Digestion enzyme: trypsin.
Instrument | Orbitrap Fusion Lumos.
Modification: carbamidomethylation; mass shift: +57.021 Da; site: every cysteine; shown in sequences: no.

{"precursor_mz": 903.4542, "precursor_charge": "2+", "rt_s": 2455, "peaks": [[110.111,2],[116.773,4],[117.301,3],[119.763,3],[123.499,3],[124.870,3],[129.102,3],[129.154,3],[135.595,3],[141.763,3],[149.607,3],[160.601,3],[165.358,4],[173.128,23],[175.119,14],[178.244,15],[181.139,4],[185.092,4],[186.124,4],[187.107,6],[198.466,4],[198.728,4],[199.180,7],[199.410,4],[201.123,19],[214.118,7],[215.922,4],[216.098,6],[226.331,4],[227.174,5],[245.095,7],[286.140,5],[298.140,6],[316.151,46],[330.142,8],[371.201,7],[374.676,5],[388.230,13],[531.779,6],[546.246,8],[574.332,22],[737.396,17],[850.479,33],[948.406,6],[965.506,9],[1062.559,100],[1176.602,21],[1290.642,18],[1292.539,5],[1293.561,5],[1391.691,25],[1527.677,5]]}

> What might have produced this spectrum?
SLDVTNNPDLYSVNVR
Reliability: near certain, 99%

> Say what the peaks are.
m/z 173.128: a2
m/z 175.119: y1
m/z 186.124: int(VN-CO)
m/z 187.107: int(SV)
m/z 201.123: b2
m/z 214.118: int(VN)
m/z 216.098: int(TN)
m/z 298.140: b3-H2O
m/z 316.151: b3
m/z 330.142: int(TNN)
m/z 371.201: y3-NH3
m/z 388.230: y3
m/z 531.779: y9^2
m/z 574.332: y5
m/z 737.396: y6
m/z 850.479: y7
m/z 965.506: y8
m/z 1062.559: y9
m/z 1176.602: y10
m/z 1290.642: y11
m/z 1391.691: y12

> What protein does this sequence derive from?
Leucine rich repeat protein (CUB97_06215, A0A2M8M9K8), residues 329 to 344; it is shared, with other genes numbering 13.